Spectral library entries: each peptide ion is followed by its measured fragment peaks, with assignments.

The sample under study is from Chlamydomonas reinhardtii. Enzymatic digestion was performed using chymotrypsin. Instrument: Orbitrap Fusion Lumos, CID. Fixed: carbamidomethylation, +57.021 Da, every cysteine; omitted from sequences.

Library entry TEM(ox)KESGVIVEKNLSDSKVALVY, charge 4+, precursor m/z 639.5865
(178.262, 2%)
(182.080, 2%) y1
(229.154, 1%)
(281.149, 2%) y2
(439.700, 2%) b8^2
(469.240, 1%)
(495.799, 2%)
(496.242, 2%) b9^2
(538.770, 1%)
(554.616, 2%) b15^3
(563.286, 1%)
(563.657, 2%)
(566.335, 2%)
(577.995, 1%)
(578.337, 4%)
(587.312, 2%)
(591.612, 1%)
(591.947, 2%)
(592.946, 2%)
(594.320, 5%)
(594.567, 3%)
(594.821, 5%)
(598.321, 2%)
(598.652, 2%)
(603.814, 2%)
(604.313, 2%)
(604.986, 2%)
(608.980, 1%)
(609.310, 2%)
(614.571, 2%)
(614.822, 1%)
(615.722, 3%)
(615.924, 7%)
(616.123, 2%)
(616.834, 1%)
(617.838, 2%)
(621.341, 2%)
(622.117, 7%)
(622.318, 13%)
(622.372, 6%)
(622.517, 6%)
(622.717, 2%)
(624.312, 1%)
(624.637, 2%)
(625.340, 1%)
(625.719, 1%)
(625.827, 1%)
(625.921, 1%)
(627.326, 1%)
(628.002, 1%)
(630.329, 17%)
(631.071, 2%)
(631.813, 1%)
(632.990, 1%)
(633.318, 2%)
(634.601, 2%)
(665.340, 1%) b12-H2O^2
(668.880, 1%) y12^2
(698.361, 1%)
(721.373, 4%) b20^3
(721.706, 8%) b20^3 iso1
(722.399, 4%)
(722.721, 2%)
(733.399, 1%) y13^2
(739.394, 1%)
(750.075, 1%)
(753.394, 2%)
(754.255, 1%)
(755.421, 7%)
(759.066, 14%) b21^3
(759.825, 1%)
(760.332, 1%)
(761.333, 2%)
(765.392, 2%)
(777.033, 2%)
(782.747, 2%)
(782.931, 3%) y14^2
(783.437, 3%) y14^2 iso1
(786.085, 6%)
(787.909, 2%) b14^2
(792.090, 100%) b22^3
(795.355, 2%)
(795.440, 1%)
(796.851, 1%)
(808.402, 2%)
(809.071, 1%)
(809.425, 2%)
(830.873, 2%)
(832.367, 2%)
(839.482, 1%) y15^2
(886.911, 1%)
(888.924, 1%)
(889.439, 2%)
(894.493, 1%) y8
(906.432, 1%)
(932.455, 2%) b17^2
(977.473, 1%)
(1074.468, 2%)
(1076.537, 8%)
(1081.489, 1%)
Match confidence: 99%